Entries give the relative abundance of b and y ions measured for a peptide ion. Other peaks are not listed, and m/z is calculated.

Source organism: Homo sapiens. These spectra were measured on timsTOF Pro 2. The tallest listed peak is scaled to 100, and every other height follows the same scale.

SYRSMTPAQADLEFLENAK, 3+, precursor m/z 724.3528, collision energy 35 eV
407.204: 52 (b3)
412.192: 98 (b7(2+))
447.711: 89 (b8(2+))
461.235: 42 (y4)
511.740: 92 (b9(2+))
547.258: 88 (b10(2+))
574.320: 86 (y5)
575.293: 78 (y10(2+))
604.772: 84 (b11(2+))
625.276: 59 (b5)
639.322: 100 (y11(2+))
721.388: 60 (y6)
723.367: 51 (y13(2+))
725.835: 84 (b13(2+))
726.324: 91 (b6)
799.369: 94 (b14(2+))
850.430: 52 (y7)
894.414: 43 (b8)
963.515: 52 (y8)
1012.973: 58 (b18(2+))
1022.472: 60 (b9)
1042.510: 79 (y18(2+))
1078.542: 63 (y9)
1149.579: 51 (y10)
1208.536: 71 (b11)
1277.637: 48 (y11)
1348.674: 48 (y12)

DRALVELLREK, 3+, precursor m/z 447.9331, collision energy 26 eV
272.135: 14 (b2)
329.716: 22 (y5(2+))
343.172: 29 (b3)
394.237: 28 (y6(2+))
432.257: 36 (y3)
456.257: 75 (b4)
500.313: 19 (y8(2+))
533.822: 16 (b9(2+))
545.341: 97 (y4)
555.325: 100 (b5)
658.425: 63 (y5)
684.367: 87 (b6)
787.467: 15 (y6)
797.452: 15 (b7)
886.536: 11 (y7)
910.536: 5 (b8)
1070.657: 8 (y9)

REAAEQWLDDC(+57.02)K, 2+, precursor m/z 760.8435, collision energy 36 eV
286.151: 100 (b2)
307.143: 27 (y2)
422.170: 51 (y3)
428.225: 51 (b4)
557.268: 69 (b5)
650.281: 66 (y5)
685.326: 50 (b6)
871.406: 26 (b7)
984.490: 72 (b8)
1099.517: 43 (b9)
1214.544: 62 (b10)

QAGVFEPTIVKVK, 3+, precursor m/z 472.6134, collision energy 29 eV
257.124: 37 (b3)
356.193: 36 (b4)
374.276: 46 (y3)
392.768: 89 (y7(2+))
457.289: 30 (y8(2+))
473.345: 51 (y4)
503.261: 50 (b5)
530.824: 46 (y9(2+))
586.429: 84 (y5)
632.304: 49 (b6)
687.476: 100 (y6)
784.529: 54 (y7)
913.572: 39 (y8)
1060.640: 23 (y9)

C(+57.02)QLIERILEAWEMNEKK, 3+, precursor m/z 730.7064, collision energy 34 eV
275.208: 69 (y2)
289.096: 100 (b2)
402.181: 35 (b3)
457.250: 72 (b7(2+))
482.731: 62 (y7(2+))
518.250: 99 (y8(2+))
518.293: 47 (y4)
578.313: 63 (b9(2+))
613.832: 95 (b10(2+))
649.334: 61 (y5)
771.393: 59 (b12(2+))
773.906: 65 (y12(2+))
778.376: 50 (y6)
838.427: 78 (y13(2+))
893.934: 62 (b14(2+))
894.969: 58 (y14(2+))
951.511: 66 (y15(2+))
964.456: 73 (y7)
1026.576: 51 (b8)
1035.493: 12 (y8)
1155.619: 53 (b9)
1164.535: 30 (y9)
1226.656: 13 (b10)

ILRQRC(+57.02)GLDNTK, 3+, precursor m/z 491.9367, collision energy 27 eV
248.160: 67 (y2)
362.203: 100 (y3)
477.230: 40 (y4)
556.803: 57 (b9(2+))
613.825: 62 (b10(2+))
647.336: 74 (y6)
664.349: 91 (b11(2+))
807.367: 45 (y7)
884.488: 46 (b7)

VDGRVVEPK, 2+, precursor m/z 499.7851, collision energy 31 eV
215.103: 2 (b2)
244.166: 23 (y2)
272.124: 3 (b3)
373.208: 2 (y3)
428.225: 11 (b4)
472.277: 2 (y4)
527.294: 8 (b5)
571.345: 1 (y5)
626.362: 18 (b6)
727.446: 1 (y6)
755.405: 100 (b7)
784.468: 6 (y7)
852.457: 2 (b8)
899.495: 6 (y8)

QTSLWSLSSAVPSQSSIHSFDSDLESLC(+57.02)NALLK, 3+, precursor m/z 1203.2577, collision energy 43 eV
317.146: 44 (b3)
430.230: 37 (b4)
444.318: 16 (y4)
558.361: 28 (y5)
616.309: 13 (b5)
703.341: 41 (b6)
816.425: 45 (b7)
903.457: 39 (b8)
918.508: 48 (y8)
924.943: 72 (y16(2+))
990.489: 15 (b9)
1047.550: 27 (y9)
1061.526: 60 (b10)
1123.540: 39 (b21(2+))
1160.595: 57 (b11)
1160.634: 30 (y10)
1224.569: 88 (b23(2+))
1224.589: 100 (y22(2+))
1257.647: 41 (b12)
1274.123: 15 (y23(2+))
1275.661: 45 (y11)
1309.642: 38 (y24(2+))
1353.158: 53 (y25(2+))
1362.693: 40 (y12)
1396.674: 52 (y26(2+))
1589.772: 23 (y29(2+))

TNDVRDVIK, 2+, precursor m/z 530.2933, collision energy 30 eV
331.125: 60 (b3)
359.265: 59 (y3)
586.294: 65 (b5)
630.393: 41 (y5)
701.321: 74 (b6)
729.462: 70 (y6)
800.390: 62 (b7)
844.489: 46 (y7)
913.474: 100 (b8)

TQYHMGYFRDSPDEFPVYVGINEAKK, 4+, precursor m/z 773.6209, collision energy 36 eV
429.756: 49 (y8(2+))
511.287: 33 (y9(2+))
530.236: 35 (b4)
589.330: 25 (y5)
609.348: 47 (y11(2+))
661.276: 20 (b5)
702.414: 23 (y6)
742.325: 41 (b12(2+))
759.436: 35 (y7)
799.838: 40 (b13(2+))
853.443: 14 (y15(2+))
858.504: 70 (y8)
864.360: 32 (b14(2+))
881.361: 28 (b7)
937.894: 100 (b15(2+))
986.420: 32 (b16(2+))
1021.568: 33 (y9)
1035.954: 33 (b17(2+))
1117.486: 18 (b18(2+))
1120.636: 12 (y10)
1167.020: 25 (b19(2+))
1217.689: 9 (y11)
1409.134: 20 (b24(2+))

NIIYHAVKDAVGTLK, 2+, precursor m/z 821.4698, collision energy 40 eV
341.218: 95 (b3)
361.245: 37 (y3)
418.266: 57 (y4)
504.282: 31 (b4)
588.372: 54 (y6)
641.341: 70 (b5)
703.398: 17 (y7)
712.378: 54 (b6)
811.446: 23 (b7)
831.493: 46 (y8)
939.541: 37 (b8)
1001.599: 42 (y10)
1054.568: 32 (b9)
1138.658: 100 (y11)
1224.674: 43 (b11)
1382.743: 7 (b13)
1495.827: 29 (b14)